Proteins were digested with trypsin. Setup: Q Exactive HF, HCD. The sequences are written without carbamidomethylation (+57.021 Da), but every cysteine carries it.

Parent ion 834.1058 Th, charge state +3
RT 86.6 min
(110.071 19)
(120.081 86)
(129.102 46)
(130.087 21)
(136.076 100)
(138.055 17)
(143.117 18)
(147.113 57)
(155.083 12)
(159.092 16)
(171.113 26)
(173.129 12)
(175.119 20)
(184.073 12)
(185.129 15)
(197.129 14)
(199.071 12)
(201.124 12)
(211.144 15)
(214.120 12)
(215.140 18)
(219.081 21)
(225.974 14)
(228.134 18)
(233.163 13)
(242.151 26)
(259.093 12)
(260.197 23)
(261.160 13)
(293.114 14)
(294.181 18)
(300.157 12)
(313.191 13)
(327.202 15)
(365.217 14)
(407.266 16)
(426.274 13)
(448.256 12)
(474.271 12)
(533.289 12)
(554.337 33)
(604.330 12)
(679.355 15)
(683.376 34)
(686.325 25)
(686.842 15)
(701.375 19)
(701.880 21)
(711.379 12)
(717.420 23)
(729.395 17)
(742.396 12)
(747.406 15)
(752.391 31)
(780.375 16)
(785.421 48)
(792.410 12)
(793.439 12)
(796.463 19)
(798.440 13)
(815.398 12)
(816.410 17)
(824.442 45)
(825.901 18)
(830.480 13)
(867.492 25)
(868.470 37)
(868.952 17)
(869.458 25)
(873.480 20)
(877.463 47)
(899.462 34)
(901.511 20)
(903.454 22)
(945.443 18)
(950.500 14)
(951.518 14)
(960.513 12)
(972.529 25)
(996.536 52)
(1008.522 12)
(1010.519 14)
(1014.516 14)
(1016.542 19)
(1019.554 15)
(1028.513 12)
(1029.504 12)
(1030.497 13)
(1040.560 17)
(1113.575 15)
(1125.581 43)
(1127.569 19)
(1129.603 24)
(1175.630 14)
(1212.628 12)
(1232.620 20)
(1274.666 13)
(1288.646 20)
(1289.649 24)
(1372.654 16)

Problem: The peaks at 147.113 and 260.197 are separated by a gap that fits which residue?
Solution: Spacing 113.084 -> leucine or isoleucine (L/I), residue mass 113.084.

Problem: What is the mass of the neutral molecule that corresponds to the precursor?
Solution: 2499.296 Da, which is the difference m/z − 1.00728 multiplied by 3.

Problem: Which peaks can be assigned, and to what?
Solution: 147.113 -> y1 +K, 260.197 -> y2 +L, 407.266 -> y3 +F, 554.337 -> y4 +F, 683.376 -> y5 +E, 796.463 -> y6 +L, 867.492 -> y7 +A, 996.536 -> y8 +E, 1125.581 -> y9 +E, 1288.646 -> y10 +Y, 877.463 -> y15++, 171.113 -> b2 +VA, 242.151 -> b3 +A, 313.191 -> b4 +A, 426.274 -> b5 +L, 747.406 -> b8 +FSS, 1040.560 -> b11 +PPV, 129.102 -> y1-H2O, 130.087 -> y1-NH3, 1372.654 -> y11-NH3, 686.842 -> y11-NH3++, 868.952 -> y15-NH3++, 1029.504 -> y18-NH3++, 729.395 -> b8-H2O, 143.117 -> a2, 214.120 -> internal AAA, 294.181 -> internal PPV, 327.202 -> internal AAAL, 365.217 -> internal PPVA, 120.081 -> F immonium, 136.076 -> Y immonium, 869.458 -> y15-NH3++ isotope, 1289.649 -> y10 isotope

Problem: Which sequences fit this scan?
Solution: VAAALFSSPPVATYEEALEFFLK
Confidence: 99%

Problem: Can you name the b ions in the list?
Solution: b2, b3, b4, b5, b8 and b11.